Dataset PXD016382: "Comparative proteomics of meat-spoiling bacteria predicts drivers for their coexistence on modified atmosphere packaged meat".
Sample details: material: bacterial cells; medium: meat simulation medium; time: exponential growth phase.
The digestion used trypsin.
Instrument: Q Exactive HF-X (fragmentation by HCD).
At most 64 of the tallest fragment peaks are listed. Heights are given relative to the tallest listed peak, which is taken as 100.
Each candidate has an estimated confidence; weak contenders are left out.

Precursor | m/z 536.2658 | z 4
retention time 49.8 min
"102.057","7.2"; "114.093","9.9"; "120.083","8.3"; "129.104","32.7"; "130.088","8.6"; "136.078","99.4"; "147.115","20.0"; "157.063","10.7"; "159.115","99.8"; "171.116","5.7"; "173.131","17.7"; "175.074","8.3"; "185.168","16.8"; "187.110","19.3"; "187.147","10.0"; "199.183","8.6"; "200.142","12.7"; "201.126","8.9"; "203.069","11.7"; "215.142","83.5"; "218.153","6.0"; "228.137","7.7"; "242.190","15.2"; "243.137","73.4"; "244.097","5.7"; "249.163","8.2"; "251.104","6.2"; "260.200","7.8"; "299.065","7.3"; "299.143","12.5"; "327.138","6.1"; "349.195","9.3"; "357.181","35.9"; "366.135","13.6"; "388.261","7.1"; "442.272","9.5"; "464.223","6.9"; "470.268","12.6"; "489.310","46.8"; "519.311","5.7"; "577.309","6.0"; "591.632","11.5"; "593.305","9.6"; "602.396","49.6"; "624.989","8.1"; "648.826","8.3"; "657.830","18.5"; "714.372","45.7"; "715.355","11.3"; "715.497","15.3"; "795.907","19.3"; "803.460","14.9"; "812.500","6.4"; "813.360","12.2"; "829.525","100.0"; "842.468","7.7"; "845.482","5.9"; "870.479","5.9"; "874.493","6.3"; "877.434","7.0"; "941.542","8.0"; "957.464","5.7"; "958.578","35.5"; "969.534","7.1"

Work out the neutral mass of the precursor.
Mass (neutral) 2141.034 Da, computed as (m/z − 1.00728) × 4.

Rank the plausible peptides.
SVSDYYLEDDIKHIDMAK
Confidence in the match: confident

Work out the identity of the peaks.
a2+ = 159.12 | imm(Y) = 136.08 | y6+ = 714.37 | y1-H2O+ = 129.10 | y1+ = 147.12 | b2+ = 187.11 | y13++ = 795.91 | y11++ = 657.83 | internal SDY = 366.14 | y2-H2O+ = 200.14 | y10++ = 593.31 | y3+ = 349.20 | y2-NH3+ = 201.13 | y1-NH3+ = 130.09 | y11-H2O++ = 648.83 | y7+ = 842.47 | imm(E) = 102.06 | y14++ = 877.43 | y4+ = 464.22 | y2+ = 218.15 | y5+ = 577.31

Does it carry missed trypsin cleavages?
It contains 1, located after K12.

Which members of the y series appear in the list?
y1, y2, y3, y4, y5, y6, y7, y10, y11, y13 and y14.

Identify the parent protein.
GNAT family N-acetyltransferase (CNY62_05155, A0A1D2LNK5, Brochothrix thermosphacta), residues 127 to 144 (not unique: other genes encoding it, 1).

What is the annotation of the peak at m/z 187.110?
The signal at m/z 187.110 corresponds to b2+, namely the first 2 residues (SV), charge 1+.